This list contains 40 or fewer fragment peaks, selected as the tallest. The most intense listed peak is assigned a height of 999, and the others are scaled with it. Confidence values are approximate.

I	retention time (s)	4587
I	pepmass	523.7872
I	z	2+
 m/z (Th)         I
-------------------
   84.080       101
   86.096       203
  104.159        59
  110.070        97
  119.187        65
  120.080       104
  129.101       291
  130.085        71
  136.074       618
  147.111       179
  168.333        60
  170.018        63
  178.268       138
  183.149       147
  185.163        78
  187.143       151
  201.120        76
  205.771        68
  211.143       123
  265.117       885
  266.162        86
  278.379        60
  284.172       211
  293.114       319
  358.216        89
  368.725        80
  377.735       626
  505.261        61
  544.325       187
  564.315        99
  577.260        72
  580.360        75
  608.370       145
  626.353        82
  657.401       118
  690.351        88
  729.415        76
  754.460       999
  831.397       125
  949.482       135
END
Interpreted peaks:
147.111: y1 +K
284.172: y2 +H
544.325: y4 +FL
657.401: y5 +L
754.460: y6 +P
377.735: y6²⁺
293.114: b2 +YE
129.101: y1-H2O
130.085: y1-NH3
266.162: y2-H2O
265.117: a2
183.149: int PL-CO
211.143: int PL
358.216: int PLF
84.080: immonium K-NH3
86.096: immonium L/I
110.070: immonium H
120.080: immonium F
136.074: immonium Y
Sequences that fit:
* YEPLFLHK [near certain]
Theoretical neutral mass: 1045.5597 Da
Stretches of unproven order: Y1-E2, F5-L6

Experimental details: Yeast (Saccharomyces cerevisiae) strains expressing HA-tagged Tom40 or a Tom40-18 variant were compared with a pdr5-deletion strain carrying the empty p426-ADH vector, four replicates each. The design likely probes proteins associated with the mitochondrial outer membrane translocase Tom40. Conditions of this sample: organism: Saccharomyces cerevisiae. The peptides come from proteins digested with trypsin. Fragmentation was done with HCD.